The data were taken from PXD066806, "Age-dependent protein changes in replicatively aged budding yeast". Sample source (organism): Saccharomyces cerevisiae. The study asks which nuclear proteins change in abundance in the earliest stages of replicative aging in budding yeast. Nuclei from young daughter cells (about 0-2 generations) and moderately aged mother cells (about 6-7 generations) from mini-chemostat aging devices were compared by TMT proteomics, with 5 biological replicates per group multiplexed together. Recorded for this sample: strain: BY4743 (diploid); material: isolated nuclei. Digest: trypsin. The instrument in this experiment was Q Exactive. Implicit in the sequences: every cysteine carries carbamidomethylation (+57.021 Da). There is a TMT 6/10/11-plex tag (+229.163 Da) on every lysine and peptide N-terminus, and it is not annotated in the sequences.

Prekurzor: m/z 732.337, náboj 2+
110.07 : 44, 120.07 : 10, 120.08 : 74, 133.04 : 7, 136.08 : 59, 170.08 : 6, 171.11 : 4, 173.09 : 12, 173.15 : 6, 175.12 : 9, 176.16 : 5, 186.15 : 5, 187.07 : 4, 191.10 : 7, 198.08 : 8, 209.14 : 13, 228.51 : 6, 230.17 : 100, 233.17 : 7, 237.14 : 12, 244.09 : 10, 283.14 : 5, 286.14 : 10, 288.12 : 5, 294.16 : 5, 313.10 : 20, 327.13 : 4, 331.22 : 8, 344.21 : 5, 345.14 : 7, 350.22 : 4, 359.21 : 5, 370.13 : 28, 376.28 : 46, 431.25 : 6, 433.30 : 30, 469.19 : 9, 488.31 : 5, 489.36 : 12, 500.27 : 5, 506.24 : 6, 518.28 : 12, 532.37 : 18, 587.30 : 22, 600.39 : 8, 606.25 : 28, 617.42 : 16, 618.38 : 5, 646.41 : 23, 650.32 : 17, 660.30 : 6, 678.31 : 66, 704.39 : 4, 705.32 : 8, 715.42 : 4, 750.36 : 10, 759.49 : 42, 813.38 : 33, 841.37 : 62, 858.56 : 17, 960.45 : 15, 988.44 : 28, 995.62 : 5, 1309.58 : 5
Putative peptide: NSSCYFLGDAT - near certain, 99%
Modifications: only the fixed ones
Share of listed intensity explained: 51%
Bonds covered: 8 of 10
From protein: Threonine--tRNA ligase, cytoplasmic (THS1, P04801)
Location: 287-297
Species: Saccharomyces cerevisiae
Cleavage: one end was not made by the enzyme
Residues the ladder does not order: L7-D9
Peak annotations: y1 = 120.07, y2 = 191.10, b1 = 344.21, b2 = 431.25, b3 = 518.28, b4 = 678.31, b5 = 841.37, b6 = 988.44, y2-H2O = 173.09, y3-H2O = 288.12, y4-H2O = 345.14, b3-H2O = 500.27, b4-H2O = 660.30, a4 = 650.32, a5 = 813.38, a6 = 960.45, int GDA = 244.09, int LGD = 286.14, immonium F = 120.08, immonium C(cam) = 133.04, immonium Y = 136.08, cleaved tag = 230.17